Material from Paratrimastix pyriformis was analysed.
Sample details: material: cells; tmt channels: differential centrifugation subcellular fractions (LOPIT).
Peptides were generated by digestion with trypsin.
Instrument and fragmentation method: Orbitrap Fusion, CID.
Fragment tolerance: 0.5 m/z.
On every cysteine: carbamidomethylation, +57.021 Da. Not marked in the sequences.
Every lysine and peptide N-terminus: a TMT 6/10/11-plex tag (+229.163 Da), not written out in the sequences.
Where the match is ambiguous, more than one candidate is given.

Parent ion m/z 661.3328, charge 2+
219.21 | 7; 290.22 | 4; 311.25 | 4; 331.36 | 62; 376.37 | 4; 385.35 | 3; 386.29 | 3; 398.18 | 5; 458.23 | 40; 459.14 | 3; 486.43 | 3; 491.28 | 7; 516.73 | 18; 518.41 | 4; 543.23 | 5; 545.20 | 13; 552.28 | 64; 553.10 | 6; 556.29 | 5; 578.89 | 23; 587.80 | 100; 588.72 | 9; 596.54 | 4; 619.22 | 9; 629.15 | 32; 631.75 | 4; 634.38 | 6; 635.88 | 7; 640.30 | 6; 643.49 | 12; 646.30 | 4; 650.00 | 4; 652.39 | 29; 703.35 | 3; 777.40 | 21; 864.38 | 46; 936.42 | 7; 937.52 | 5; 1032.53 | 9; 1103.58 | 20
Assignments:
219.21	y(2)
290.22	y(3)
458.23	y(5)
459.14	y(5) isotope
491.28	b(2)
545.20	y(6)
619.22	b(3)
646.30	y(7)
652.39	p-H2O++
703.35	y(8)
777.40	b(5)
864.38	b(6)
1032.53	b(8)
1103.58	b(9)
Sequence: NFQGTSPAAAE
Estimated probability: 99%
Also possible: -
Modified residues: only the fixed ones; Elemental formula: C54[13C]4H89N14[15N]O20; Precursor mass error: -0.2 ppm; Taxon: Paratrimastix pyriformis; Precursor neutral mass: 1320.651 Da; Order taken from the database: N1-F2, P7-A8, A10-E11